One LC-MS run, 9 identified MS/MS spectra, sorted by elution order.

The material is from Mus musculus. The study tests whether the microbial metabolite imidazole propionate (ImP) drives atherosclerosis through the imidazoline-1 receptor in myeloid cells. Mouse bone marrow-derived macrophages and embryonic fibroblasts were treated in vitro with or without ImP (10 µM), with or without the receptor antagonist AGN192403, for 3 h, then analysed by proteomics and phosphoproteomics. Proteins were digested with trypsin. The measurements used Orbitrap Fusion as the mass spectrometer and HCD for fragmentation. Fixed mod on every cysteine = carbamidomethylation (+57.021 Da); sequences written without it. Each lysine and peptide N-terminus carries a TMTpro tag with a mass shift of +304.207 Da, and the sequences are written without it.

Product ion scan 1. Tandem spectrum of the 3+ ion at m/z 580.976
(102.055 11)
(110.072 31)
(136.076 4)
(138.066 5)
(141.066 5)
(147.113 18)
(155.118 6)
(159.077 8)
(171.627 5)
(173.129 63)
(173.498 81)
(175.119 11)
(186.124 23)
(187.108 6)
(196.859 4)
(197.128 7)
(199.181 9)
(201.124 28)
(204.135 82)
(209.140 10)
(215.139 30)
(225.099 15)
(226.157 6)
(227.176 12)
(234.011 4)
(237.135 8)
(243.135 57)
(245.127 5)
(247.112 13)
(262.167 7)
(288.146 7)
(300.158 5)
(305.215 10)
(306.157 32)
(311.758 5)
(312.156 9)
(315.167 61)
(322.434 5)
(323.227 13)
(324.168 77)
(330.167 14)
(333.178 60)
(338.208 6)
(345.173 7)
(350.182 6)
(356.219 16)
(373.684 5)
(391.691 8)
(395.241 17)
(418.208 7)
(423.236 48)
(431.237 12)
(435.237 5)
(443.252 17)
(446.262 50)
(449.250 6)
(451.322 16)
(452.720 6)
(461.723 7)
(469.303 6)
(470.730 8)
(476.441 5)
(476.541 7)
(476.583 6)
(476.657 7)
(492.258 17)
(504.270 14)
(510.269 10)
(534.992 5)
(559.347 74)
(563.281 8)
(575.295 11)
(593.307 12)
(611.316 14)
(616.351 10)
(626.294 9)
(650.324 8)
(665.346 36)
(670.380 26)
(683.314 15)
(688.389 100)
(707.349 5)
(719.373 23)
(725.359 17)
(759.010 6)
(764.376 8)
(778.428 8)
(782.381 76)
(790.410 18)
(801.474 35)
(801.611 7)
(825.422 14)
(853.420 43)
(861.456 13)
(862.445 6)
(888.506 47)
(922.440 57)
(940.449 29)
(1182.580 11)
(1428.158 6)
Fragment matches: [(175.12, "y1 +R"), (563.28, "y5"), (719.37, "y7 +GV"), (790.41, "y8 +A"), (665.35, "b4"), (778.43, "b5 +I"), (245.13, "y2-NH3"), (102.06, "Imm-E"), (305.22, "tag ion")]
Putative peptide: STGDITAAGVTEASR selected as M+1
Posterior probability: 90%
Monoisotopic mass: 1738.9022 Da; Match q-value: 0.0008

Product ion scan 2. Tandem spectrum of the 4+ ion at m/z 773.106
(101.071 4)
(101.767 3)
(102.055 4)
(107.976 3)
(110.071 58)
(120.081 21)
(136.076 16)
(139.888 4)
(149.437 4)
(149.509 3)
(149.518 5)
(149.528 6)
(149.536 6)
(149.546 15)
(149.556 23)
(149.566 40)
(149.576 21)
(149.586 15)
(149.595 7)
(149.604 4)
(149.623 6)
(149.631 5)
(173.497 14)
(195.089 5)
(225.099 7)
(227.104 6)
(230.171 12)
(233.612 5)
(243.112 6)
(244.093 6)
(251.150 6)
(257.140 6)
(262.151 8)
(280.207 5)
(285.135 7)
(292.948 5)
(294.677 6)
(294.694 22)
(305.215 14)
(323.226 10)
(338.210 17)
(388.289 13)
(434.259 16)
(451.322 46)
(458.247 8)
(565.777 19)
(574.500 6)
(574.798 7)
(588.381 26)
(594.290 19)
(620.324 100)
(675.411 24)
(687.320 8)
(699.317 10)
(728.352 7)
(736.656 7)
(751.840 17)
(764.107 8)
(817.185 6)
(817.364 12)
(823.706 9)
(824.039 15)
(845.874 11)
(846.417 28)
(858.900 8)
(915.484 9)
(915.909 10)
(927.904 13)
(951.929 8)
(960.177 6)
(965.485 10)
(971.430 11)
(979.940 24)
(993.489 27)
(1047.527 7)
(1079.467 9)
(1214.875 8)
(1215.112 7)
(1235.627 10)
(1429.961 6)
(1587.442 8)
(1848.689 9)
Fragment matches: [(451.32, "y1 +K"), (588.38, "y2 +H"), (294.69, "y2²⁺"), (675.41, "y3 +S"), (338.21, "y3²⁺"), (574.80, "y7²⁺"), (1235.63, "y8 +S"), (728.35, "y10²⁺ +GY"), (915.91, "y13²⁺ +DEM"), (979.94, "y15²⁺ +GA"), (699.32, "y16³⁺ +H"), (823.71, "y19³⁺ +PEF"), (434.26, "b1 +E"), (620.32, "b3 +AD"), (846.42, "b5 +PE"), (993.49, "b6 +F"), (565.78, "b7²⁺ +H"), (594.29, "b8²⁺ +G"), (687.32, "b10²⁺ +AD"), (751.84, "b11²⁺ +E"), (817.36, "b12²⁺ +M"), (845.87, "b13²⁺ +G"), (915.48, "y5-NH3"), (458.25, "y5-NH3²⁺"), (971.43, "y15-NH3²⁺"), (195.09, "internal HG"), (225.10, "internal SH"), (227.10, "internal PE"), (244.09, "internal DQ"), (257.14, "internal FH-CO"), (285.14, "internal FH"), (101.07, "Imm-Q"), (102.06, "Imm-E"), (110.07, "Imm-H"), (120.08, "Imm-F"), (136.08, "Imm-Y"), (305.22, "tag ion"), (824.04, "y19³⁺ 13C")]
Putative peptide: EADPEFHGADEMGYSTDQESHK selected as M+1
Posterior probability: 99%
Monoisotopic mass: 3087.4013 Da; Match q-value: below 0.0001

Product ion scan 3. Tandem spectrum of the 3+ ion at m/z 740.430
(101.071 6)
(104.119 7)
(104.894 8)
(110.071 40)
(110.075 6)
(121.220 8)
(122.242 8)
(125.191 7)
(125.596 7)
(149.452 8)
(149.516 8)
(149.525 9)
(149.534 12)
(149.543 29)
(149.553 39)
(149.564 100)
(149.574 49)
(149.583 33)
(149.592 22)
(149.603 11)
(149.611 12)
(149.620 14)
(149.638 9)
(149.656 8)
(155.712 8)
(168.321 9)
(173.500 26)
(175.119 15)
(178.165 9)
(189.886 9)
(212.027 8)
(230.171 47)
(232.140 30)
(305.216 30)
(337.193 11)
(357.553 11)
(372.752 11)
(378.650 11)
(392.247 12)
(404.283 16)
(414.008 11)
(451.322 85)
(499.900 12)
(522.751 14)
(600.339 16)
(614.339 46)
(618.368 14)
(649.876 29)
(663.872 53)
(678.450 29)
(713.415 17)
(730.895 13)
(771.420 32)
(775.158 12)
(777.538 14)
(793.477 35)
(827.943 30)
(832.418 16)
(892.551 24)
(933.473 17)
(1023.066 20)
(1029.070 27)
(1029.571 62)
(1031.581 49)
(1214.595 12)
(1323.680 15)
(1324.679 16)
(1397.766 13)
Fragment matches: [(451.32, "y1 +K"), (678.45, "y3 +NI"), (793.48, "y4 +D"), (892.55, "y5 +V"), (392.25, "b1 +S"), (614.34, "b5²⁺"), (663.87, "b6²⁺ +V"), (827.94, "b9²⁺ +VDN"), (305.22, "tag ion")]
Putative peptide: SKENCVVDNIK selected as M+1
Posterior probability: 99%
Monoisotopic mass: 2217.2609 Da; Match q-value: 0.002

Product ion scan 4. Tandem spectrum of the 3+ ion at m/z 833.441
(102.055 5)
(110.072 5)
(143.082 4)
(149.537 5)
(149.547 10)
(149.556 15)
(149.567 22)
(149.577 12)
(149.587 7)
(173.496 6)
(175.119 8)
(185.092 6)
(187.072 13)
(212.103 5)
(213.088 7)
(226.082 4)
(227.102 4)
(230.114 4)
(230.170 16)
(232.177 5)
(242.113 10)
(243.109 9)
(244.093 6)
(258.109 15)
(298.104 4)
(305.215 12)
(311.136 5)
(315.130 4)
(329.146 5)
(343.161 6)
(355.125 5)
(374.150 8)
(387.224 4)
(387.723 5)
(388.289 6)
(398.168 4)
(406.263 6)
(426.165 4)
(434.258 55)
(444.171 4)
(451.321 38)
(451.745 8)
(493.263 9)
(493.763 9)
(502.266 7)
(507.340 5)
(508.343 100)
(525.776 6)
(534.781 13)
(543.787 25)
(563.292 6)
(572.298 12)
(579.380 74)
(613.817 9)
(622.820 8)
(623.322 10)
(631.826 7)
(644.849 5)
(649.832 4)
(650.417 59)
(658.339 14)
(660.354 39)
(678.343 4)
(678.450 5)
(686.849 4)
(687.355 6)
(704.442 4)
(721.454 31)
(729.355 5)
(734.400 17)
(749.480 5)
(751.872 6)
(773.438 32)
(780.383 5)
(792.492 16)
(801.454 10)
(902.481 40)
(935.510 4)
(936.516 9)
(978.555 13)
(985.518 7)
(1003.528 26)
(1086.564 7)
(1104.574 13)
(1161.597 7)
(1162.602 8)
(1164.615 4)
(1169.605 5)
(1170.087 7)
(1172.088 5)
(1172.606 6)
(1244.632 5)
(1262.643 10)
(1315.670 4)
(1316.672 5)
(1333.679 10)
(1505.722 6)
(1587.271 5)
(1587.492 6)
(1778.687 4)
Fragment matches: [(451.32, "y1 +K"), (508.34, "y2 +G"), (579.38, "y3 +A"), (650.42, "y4 +A"), (721.45, "y5 +A"), (792.49, "y6 +A"), (978.56, "y8 +GE"), (1164.62, "y10 +GE"), (434.26, "b1 +E"), (660.35, "b3 +PE"), (773.44, "b4 +L"), (902.48, "b5 +E"), (1003.53, "b6 +T"), (1104.57, "b7 +T"), (1161.60, "b8 +G"), (1262.64, "b9 +T"), (1333.68, "b10 +A"), (985.52, "b6-H2O"), (1086.56, "b7-H2O"), (1244.63, "b9-H2O"), (1315.67, "b10-H2O"), (406.26, "a1"), (143.08, "internal AA"), (187.07, "internal GE"), (212.10, "internal GTA-H2O"), (226.08, "internal GEG-H2O"), (227.10, "internal PE"), (230.11, "internal GTA"), (244.09, "internal GEG"), (258.11, "internal AGE"), (315.13, "internal AGEG"), (329.15, "internal GEAA"), (343.16, "internal EAAA"), (102.06, "Imm-E"), (305.22, "tag ion"), (1162.60, "b8 13C"), (1316.67, "b10-H2O 13C")]
Putative peptide: EPELETTGTAGEGEAAAAGK selected as M+1
Posterior probability: 99%
Monoisotopic mass: 2496.2841 Da; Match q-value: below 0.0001

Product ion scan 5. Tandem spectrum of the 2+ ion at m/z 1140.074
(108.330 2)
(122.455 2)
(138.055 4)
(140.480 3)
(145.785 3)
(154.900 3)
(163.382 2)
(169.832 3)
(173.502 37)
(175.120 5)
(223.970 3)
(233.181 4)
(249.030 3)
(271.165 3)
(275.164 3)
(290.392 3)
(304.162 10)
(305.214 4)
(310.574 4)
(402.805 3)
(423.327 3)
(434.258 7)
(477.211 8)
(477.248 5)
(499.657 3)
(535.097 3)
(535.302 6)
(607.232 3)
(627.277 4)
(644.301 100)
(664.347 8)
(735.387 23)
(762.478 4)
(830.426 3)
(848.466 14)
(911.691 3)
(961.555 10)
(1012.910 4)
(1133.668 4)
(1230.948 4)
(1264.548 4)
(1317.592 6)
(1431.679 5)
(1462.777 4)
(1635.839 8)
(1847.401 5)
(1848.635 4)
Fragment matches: [(175.12, "y1 +R"), (304.16, "y2 +E"), (644.30, "y6"), (1317.59, "y13"), (434.26, "b1 +E"), (535.30, "b2 +T"), (664.35, "b3 +E"), (735.39, "b4 +A"), (848.47, "b5 +I"), (961.56, "b6 +L"), (627.28, "y6-NH3"), (305.21, "tag ion")]
Putative peptide: ETEAILGTEAVTDPGGEER selected as M+1
Posterior probability: 99%
Monoisotopic mass: 2277.1297 Da; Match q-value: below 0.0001

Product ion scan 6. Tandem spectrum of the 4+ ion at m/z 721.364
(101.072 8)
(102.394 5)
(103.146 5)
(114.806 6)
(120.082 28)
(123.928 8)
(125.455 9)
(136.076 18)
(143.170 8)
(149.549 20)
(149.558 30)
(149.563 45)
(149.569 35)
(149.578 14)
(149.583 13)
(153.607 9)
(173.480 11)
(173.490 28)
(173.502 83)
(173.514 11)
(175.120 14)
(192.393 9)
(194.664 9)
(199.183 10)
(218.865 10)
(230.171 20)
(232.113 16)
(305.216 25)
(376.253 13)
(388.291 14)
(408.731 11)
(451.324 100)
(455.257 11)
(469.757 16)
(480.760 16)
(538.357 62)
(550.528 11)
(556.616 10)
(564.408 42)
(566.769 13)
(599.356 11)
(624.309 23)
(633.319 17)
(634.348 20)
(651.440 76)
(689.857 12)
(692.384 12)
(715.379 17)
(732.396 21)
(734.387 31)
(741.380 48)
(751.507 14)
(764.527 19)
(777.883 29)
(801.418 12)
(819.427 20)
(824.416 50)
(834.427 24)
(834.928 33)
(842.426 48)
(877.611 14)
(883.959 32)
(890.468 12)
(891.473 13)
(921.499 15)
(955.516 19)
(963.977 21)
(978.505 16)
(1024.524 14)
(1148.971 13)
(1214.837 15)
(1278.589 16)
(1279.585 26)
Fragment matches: [(175.12, "y1 +R"), (633.32, "y5"), (634.35, "y8²⁺ +KDS"), (777.88, "y11²⁺ +DGD"), (834.43, "y12²⁺ +L"), (556.62, "y12³⁺"), (883.96, "y13²⁺ +V"), (963.98, "y14²⁺ +C"), (376.25, "b1 +A"), (741.38, "b4 +SYD"), (842.43, "b5 +T"), (955.52, "b6 +L"), (824.42, "b5-H2O"), (136.08, "Imm-Y"), (305.22, "tag ion"), (834.93, "y12²⁺ 13C")]
Putative peptide: ASYDTLCVLDGDKDSINCAR selected as M+1
Posterior probability: 99%
Monoisotopic mass: 2880.4243 Da; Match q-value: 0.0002

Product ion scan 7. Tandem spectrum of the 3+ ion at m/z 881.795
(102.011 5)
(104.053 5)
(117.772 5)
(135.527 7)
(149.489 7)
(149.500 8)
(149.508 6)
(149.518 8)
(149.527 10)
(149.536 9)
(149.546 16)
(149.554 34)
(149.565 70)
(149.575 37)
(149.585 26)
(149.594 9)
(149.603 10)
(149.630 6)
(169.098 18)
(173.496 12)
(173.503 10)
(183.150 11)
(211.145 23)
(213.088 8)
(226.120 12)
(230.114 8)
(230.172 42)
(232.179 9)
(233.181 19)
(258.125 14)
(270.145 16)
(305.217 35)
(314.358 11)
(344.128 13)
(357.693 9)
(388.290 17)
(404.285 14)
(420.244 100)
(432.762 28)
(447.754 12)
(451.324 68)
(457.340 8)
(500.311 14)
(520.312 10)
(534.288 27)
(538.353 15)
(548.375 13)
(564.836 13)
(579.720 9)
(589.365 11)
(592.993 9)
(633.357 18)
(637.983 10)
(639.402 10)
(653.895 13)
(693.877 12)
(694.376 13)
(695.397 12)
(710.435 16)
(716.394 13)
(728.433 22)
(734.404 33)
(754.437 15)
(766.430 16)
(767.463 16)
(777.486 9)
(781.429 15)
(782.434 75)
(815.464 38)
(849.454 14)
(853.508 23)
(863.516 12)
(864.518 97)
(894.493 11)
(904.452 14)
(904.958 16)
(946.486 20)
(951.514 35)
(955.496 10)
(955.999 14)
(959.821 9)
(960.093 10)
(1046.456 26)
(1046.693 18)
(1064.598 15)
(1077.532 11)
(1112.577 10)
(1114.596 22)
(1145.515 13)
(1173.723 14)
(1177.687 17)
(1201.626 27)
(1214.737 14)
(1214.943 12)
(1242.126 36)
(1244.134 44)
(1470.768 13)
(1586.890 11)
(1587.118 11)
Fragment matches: [(451.32, "y1 +K"), (1046.69, "y3 +YK"), (589.37, "y4²⁺ +M"), (653.90, "y5²⁺ +E"), (849.45, "y8²⁺ +MME"), (955.50, "y10²⁺ +PD"), (1112.58, "y13²⁺ +NVT"), (420.24, "b1 +N[+0.9840]"), (534.29, "b2 +N"), (633.36, "b3 +V"), (734.40, "b4 +T"), (946.49, "b6 +PD"), (1077.53, "b7 +M"), (716.39, "b4-H2O"), (104.05, "Imm-M"), (305.22, "tag ion"), (956.00, "y10²⁺ 13C")]
Putative peptide: N[+0.9840]NVTPDMMEEMYKK
Posterior probability: 99%
Monoisotopic mass: 2642.3576 Da; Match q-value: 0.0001

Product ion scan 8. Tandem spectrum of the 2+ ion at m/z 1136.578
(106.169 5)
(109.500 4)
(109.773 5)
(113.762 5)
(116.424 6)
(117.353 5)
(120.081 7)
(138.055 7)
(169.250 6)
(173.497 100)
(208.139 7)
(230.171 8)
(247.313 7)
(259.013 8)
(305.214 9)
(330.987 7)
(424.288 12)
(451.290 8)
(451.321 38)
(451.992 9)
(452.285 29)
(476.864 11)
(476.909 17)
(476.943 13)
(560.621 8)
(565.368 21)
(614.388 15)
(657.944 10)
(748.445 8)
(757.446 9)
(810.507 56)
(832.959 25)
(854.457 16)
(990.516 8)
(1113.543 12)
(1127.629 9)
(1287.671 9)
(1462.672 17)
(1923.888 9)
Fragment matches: [(451.32, "y1 +K"), (614.39, "y2 +Y"), (810.51, "y4 +PV"), (452.29, "b1 +F"), (565.37, "b2 +I"), (854.46, "b5 +SSN[+0.9840]"), (1113.54, "b8 +GSD"), (1462.67, "b11 +FSD"), (424.29, "a1"), (120.08, "Imm-F"), (305.21, "tag ion")]
Putative peptide: FISSN[+0.9840]GSDFSDPVYK
Posterior probability: 85%
Monoisotopic mass: 2271.1556 Da; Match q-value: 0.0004

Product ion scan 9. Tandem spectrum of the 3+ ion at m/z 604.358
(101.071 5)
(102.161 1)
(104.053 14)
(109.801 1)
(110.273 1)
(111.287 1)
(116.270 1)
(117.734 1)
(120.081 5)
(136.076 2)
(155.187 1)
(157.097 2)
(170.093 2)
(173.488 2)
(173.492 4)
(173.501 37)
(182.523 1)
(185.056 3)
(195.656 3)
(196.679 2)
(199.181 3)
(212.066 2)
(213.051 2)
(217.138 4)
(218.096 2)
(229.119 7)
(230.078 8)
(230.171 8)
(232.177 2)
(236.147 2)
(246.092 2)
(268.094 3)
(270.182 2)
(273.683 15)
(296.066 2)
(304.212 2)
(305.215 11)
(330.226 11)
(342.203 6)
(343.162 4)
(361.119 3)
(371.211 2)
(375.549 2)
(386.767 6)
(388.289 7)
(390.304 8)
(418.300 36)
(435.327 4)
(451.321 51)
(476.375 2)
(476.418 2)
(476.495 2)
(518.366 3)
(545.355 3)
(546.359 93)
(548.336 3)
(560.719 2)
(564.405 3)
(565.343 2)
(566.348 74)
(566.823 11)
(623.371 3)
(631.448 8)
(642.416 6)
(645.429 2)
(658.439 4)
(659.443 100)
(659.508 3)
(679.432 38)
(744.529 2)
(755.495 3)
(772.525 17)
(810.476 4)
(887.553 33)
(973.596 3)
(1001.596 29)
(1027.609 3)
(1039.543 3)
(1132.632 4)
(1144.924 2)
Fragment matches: [(451.32, "y1 +K"), (566.35, "y2 +D"), (679.43, "y3 +L"), (810.48, "y4 +M"), (1039.54, "y6 +N[+0.9840]N"), (418.30, "b1 +I"), (546.36, "b2 +Q"), (659.44, "b3 +L"), (772.53, "b4 +I"), (887.55, "b5 +N[+0.9840]"), (1001.60, "b6 +N"), (1132.63, "b7 +M"), (548.34, "y2-H2O"), (642.42, "b3-NH3"), (755.50, "b4-NH3"), (390.30, "a1"), (518.37, "a2"), (631.45, "a3"), (744.53, "a4"), (973.60, "a6"), (218.10, "internal NM-CO"), (229.12, "internal IN[+0.9840]"), (230.08, "internal N[+0.9840]N"), (246.09, "internal NM"), (342.20, "internal LIN[+0.9840]"), (343.16, "internal IN[+0.9840]N"), (361.12, "internal N[+0.9840]NM"), (101.07, "Imm-Q"), (104.05, "Imm-M"), (305.22, "tag ion")]
Putative peptide: IQLIN[+0.9840]NMLDK
Posterior probability: 98%
Monoisotopic mass: 1810.0520 Da; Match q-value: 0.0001